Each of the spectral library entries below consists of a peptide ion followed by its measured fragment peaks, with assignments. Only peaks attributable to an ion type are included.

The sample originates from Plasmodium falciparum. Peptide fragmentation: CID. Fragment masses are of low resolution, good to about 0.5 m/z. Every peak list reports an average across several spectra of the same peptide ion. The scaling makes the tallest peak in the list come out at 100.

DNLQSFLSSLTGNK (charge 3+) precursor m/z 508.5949
318.20 6 y3
343.19 2 b3
353.81 2 y7^2
419.33 8 y4
420.39 1 y4 M+1
496.85 100 b9^2
527.38 3 y10^2
532.51 3 y5
553.49 4 b10^2
603.94 12 b11^2
706.40 4 y7
707.29 1 y7 M+1
Est. probability: 99%